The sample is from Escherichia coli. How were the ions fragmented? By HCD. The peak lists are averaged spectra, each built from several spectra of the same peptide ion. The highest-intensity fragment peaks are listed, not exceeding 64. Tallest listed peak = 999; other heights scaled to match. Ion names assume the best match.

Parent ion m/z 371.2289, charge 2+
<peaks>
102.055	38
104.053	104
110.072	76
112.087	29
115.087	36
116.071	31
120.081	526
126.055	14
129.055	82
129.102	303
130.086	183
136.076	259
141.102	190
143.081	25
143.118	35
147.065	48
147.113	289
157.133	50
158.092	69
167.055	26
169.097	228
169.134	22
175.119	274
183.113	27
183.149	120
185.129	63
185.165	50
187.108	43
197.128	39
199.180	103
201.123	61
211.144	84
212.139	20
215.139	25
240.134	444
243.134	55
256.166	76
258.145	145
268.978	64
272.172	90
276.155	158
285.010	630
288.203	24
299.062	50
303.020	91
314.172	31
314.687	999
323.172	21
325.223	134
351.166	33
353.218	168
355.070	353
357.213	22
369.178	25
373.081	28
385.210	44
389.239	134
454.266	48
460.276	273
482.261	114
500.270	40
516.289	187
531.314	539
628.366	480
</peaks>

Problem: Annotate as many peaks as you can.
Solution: 147.113 y1+ +K; 276.155 y2+ +E; 389.239 y3+ +L; 460.276 y4+ +A; 531.314 y5+ +A; 628.366 y6+ +P; 314.687 y6++; 211.144 b2+ +LP; 353.218 b4+ +AA; 129.102 y1-H2O+; 130.086 y1-NH3+; 258.145 y2-H2O+; 183.149 a2+; 325.223 a4+; 240.134 int PAA; 256.166 int AAL; 314.172 int ALE; 385.210 int AALE; 482.261 int PAALE; 102.055 imm. E

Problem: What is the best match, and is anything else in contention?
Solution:
  LPAALEK [very likely]
  LPAAIEK [long shot]
The sequence fits with Ile and with Leu.

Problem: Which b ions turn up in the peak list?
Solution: b2 and b4.